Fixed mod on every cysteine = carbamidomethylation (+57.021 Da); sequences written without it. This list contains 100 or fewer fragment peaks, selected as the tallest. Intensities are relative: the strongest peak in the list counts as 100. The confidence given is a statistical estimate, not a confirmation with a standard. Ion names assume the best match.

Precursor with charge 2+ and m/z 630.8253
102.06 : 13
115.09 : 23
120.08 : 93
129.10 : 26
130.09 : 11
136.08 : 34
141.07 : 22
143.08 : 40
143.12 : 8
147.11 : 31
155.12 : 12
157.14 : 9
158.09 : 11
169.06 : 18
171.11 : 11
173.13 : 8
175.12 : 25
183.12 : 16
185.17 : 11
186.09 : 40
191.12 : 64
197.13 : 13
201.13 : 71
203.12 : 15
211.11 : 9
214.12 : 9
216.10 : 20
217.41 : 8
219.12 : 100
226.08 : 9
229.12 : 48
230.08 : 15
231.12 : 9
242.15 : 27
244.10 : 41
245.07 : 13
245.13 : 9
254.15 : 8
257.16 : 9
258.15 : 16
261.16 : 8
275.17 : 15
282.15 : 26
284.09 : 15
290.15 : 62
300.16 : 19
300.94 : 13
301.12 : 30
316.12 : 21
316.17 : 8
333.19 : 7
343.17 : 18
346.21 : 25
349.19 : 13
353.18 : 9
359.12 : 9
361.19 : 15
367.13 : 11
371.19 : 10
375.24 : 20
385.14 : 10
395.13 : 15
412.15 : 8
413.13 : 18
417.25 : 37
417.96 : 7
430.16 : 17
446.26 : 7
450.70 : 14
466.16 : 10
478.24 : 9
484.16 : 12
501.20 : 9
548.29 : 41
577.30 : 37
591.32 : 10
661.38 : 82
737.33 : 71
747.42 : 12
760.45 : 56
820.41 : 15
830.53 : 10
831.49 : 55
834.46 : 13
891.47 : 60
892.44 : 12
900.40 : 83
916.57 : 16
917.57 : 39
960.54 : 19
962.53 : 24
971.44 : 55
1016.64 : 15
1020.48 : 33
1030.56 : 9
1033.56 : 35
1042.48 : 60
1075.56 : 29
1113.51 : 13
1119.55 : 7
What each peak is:
| m/z | ion |
|---|---|
| 102.06 | Imm-E |
| 129.10 | y1-H2O+ |
| 130.09 | y1-NH3+ |
| 147.11 | y1+ |
| 158.09 | a2+ |
| 169.06 | b2-NH3+ |
| 186.09 | b2+ |
| 257.16 | y2-H2O+ |
| 258.15 | y2-NH3+ |
| 275.17 | y2+ |
| 282.15 | internal EAV-H2O |
| 284.09 | b3-NH3+ |
| 300.16 | internal EAV |
| 301.12 | b3+ |
| 316.12 | internal DEA |
| 346.21 | y3+ |
| 359.12 | internal NDE |
| 412.15 | b4-H2O+ |
| 413.13 | b4-NH3+ |
| 417.25 | y4+ |
| 430.16 | b4+ |
| 501.20 | b5+ |
| 548.29 | y5+ |
| 661.38 | y6+ |
| 760.45 | y7+ |
| 831.49 | y8+ |
| 960.54 | y9+ |
| 1075.56 | y10+ |
Likeliest peptide: ANDEAVLMAAQK [very strong, 99%]
Modifications: none
Calculated mass: 1259.6180 Da
Cleavages seen: 10 of 11
From protein: Thiol reductant ABC exporter subunit CydD (cydD, A0A2R7ZYA6)
Protein positions: 438-449
Precursor neutral mass: 1259.636 Da
Stretches of unproven order: A1-N2
Likely interfering peptide: FAAAYCSDLSR (2+, m/z 630.80): y1+ 175.12, b2+ 219.12, b3+ 290.15, b4+ 361.19, y3+ 375.24, y5+ 577.30, y6+ 737.33, y7+ 900.40, y8+ 971.44, y9+ 1042.48, y10+ 1113.51

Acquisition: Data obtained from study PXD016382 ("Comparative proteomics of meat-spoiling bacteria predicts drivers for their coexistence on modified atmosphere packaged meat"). Sample details: material: bacterial cells; medium: meat simulation medium; time: exponential growth phase. Proteolytic enzyme: trypsin. Instrument: Q Exactive HF-X; fragmentation: HCD.